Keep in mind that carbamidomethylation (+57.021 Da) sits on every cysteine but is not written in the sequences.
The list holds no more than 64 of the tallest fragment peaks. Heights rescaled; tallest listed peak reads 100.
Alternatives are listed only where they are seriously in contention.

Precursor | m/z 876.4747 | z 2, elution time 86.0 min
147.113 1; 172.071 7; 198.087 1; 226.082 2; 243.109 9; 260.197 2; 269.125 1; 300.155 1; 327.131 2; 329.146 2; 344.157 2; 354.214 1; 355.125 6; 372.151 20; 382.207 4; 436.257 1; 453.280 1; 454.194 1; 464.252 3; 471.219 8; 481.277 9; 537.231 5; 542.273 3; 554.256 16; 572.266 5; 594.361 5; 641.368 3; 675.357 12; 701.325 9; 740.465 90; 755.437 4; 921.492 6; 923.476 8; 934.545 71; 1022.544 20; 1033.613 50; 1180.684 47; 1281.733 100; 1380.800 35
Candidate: [+43.0058]-QAEVTFVGHPGNLVIK
Assignment confidence: moderate, 70%
Observed mass: 1750.935 Da
Matched peaks:
147.113: y1
260.197: y2
740.465: y7
934.545: y9
1033.613: y10
1180.684: y11
1281.733: y12
641.368: y12++
1380.800: y13
172.071: b1
243.109: b2
372.151: b3
471.219: b4
572.266: b5
226.082: b2-NH3
355.125: b3-NH3
454.194: b4-NH3
554.256: b5-H2O
701.325: b6-H2O
344.157: a3
269.125: internal PGN
300.155: internal AEV
382.207: internal PGNL
481.277: internal PGNLV
594.361: internal PGNLVI

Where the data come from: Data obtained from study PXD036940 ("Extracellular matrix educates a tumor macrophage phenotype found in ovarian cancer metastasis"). Origin (species): Homo sapiens. The sample: clinical group: ovarian cancer metastasis; extract: ECM enrichment, urea solubilization, trypsin digest. Digestion protease: trypsin. What were the spectra measured on? Q Exactive.